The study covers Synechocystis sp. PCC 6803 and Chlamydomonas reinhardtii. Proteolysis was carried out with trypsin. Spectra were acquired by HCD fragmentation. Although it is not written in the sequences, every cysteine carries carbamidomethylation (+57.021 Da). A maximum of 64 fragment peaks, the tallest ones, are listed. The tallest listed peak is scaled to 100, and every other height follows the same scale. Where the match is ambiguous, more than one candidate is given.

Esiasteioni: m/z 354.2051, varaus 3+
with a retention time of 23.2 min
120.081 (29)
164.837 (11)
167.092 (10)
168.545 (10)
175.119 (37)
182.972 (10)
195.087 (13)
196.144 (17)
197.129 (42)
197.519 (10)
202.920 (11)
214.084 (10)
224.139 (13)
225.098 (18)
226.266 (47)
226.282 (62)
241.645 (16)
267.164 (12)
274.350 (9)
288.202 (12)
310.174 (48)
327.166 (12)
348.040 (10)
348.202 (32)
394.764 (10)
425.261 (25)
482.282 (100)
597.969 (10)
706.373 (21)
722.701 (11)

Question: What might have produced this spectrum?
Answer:
#1 QLISHGHIR 99%

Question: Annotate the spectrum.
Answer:
mz,ion
482.282,y4+
310.174,y5++
175.119,y1+
348.202,parent-H2O+++
425.261,y3+
706.373,y6+
225.098,int(SH)
241.645,y4++
224.139,b2-H2O+
195.087,int(HG)
288.202,y2+
167.092,int(HG-CO)

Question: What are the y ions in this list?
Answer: y1, y2, y3, y4, y5 and y6.

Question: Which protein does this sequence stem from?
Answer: Small ribosomal subunit protein uS4c (rps4, P48270, Chlamydomonas reinhardtii), residues 130 to 138.